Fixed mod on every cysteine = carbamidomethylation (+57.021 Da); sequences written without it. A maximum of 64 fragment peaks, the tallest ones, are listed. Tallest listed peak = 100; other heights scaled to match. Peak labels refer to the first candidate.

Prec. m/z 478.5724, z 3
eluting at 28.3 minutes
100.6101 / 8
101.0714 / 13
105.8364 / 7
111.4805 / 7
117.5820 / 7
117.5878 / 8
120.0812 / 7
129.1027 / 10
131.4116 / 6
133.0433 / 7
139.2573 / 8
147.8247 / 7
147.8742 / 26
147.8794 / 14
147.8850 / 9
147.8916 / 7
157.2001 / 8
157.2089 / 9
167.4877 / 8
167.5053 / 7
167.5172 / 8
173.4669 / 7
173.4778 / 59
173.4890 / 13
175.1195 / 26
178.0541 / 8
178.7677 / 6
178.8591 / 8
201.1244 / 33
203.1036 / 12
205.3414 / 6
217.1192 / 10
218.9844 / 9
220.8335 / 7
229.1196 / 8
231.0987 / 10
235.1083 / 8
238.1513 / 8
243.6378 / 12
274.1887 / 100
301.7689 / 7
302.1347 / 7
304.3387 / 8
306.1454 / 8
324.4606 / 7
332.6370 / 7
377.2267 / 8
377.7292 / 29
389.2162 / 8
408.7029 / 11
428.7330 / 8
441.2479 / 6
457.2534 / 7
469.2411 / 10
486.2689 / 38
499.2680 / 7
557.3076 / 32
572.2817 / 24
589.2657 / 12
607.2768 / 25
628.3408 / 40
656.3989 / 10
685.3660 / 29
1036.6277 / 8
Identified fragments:
m/z 175.1195: y1 +R
m/z 274.1887: y2 +V
m/z 389.2162: y3 +D
m/z 486.2689: y4 +P
m/z 243.6378: y4^2
m/z 557.3076: y5 +A
m/z 628.3408: y6 +A
m/z 231.0987: b2 +TE
m/z 302.1347: b3 +A
m/z 607.2768: b6 +YAA
m/z 469.2411: y4-17
m/z 589.2657: b6-18
m/z 203.1036: a2
m/z 306.1454: int AYA
m/z 101.0714: Imm-Q
Putative IDs:
  TEAYAAAQAAPDVR, 99%
PTMs: none
Calculated monoisotopic mass: 1432.6947 Da
Precursor mass error: +0.5 ppm
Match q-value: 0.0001
Protein match: Negative regulator of flagellin synthesis (flgM, Q72EP6)

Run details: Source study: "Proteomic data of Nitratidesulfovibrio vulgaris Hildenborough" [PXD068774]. In terms of species, the sample is from Nitratidesulfovibrio vulgaris str. Hildenborough. Conditions of this sample: strain: Hildenborough DSM 644; material: whole cell pellet; treatment: no sulfamethoxazole; dose: 0 µM; medium: hydrogen, acetate, sulfate; time: day 31, late stationary phase; extract: tryptic digest of crude extract. The peptides result from digestion with trypsin. MS/MS on Orbitrap Fusion, fragmentation by HCD.